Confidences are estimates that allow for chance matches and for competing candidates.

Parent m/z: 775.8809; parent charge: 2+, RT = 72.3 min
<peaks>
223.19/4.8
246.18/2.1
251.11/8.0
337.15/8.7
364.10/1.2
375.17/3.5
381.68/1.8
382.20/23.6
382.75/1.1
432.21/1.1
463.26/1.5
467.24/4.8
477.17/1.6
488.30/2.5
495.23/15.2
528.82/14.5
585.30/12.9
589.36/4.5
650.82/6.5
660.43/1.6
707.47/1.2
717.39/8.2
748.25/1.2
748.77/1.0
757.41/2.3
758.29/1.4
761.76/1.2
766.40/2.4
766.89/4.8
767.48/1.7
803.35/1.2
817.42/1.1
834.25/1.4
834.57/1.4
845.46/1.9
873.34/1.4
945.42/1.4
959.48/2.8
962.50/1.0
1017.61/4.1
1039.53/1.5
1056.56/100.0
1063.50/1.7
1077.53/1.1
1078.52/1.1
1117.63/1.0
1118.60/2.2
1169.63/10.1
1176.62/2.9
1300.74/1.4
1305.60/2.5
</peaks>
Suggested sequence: SYMLPNQGATLEAR
Match confidence: 99%
PTMs: none; Monoisotopic mass: 1549.7559 Da; Explained intensity: 81%; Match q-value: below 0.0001; Taxon: Prymnesium parvum; Measured neutral mass: 1549.747 Da; Stretches of unproven order: S1-Y2, N6-Q7, G8-A9, A13-R14
Peak annotations: 223.19 a2; 246.18 y2; 251.11 b2; 375.17 y3; 382.20 b3; 467.24 a4; 488.30 y4; 495.23 b4; 528.82 y10^2+; 585.30 y11^2+; 589.36 y5; 650.82 y12^2+; 717.39 y7; 766.89 prec-18^2+; 959.48 y9; 1056.56 y10; 1063.50 b10; 1169.63 y11; 1176.62 b11; 1305.60 b12

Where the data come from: Organism: Prymnesium parvum. Sample details: strain: 12B1; material: lyophilized cell pellet; extract: tryptic peptides (urea/SDS lysate). Protease for the digest: trypsin. Spectra were acquired by CID fragmentation; the instrument was Orbitrap Fusion. Expect fragment mass errors of up to 0.5 m/z.